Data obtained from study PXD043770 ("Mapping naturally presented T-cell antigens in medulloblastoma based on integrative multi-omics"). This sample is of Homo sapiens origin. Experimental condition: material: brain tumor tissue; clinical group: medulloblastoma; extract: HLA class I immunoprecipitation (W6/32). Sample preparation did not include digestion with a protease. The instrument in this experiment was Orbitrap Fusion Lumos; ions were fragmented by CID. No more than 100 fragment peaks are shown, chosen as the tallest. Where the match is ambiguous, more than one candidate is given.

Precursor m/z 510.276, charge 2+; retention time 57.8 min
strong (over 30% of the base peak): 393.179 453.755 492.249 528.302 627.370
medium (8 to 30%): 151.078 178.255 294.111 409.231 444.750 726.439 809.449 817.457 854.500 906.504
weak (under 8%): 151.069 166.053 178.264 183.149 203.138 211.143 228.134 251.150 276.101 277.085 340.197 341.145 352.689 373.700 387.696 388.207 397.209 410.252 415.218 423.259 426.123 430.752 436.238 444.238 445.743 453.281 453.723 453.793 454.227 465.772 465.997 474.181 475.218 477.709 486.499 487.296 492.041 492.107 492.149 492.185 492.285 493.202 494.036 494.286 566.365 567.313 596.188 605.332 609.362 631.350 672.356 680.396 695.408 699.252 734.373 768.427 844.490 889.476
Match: TAIEIVVQM(ox) - almost certain
Elemental formula: C44H78N10O15S | Theoretical neutral mass: 1018.5369 Da | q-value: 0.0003 | Protein match: Phosphoglucomutase-like protein 5 (PGM5, Q15124) | Protein positions: 74-82 | Observed mass: 1018.537 Da
Ions assigned:
166.053	y1 +M(ox)
294.111	y2 +Q
393.179	y3 +V
492.249	y4 +V
605.332	y5 +I
734.373	y6 +E
415.218	b4
528.302	b5 +I
627.370	b6 +V
726.439	b7 +V
854.500	b8 +Q
276.101	y2-H2O
277.085	y2-NH3
475.218	y4-NH3
397.209	b4-H2O
609.362	b6-H2O
228.134	VQ internal
Another precursor seems to contribute: IPNEIIHAL, charge 2, m/z 510.30; its peaks: y2 203.138, b2 211.143, y3 340.197, y4 453.281, b4 454.227, y5 566.365, b5 567.313, b6 680.396, y6 695.408, y7 809.449, b7 817.457, y8 906.504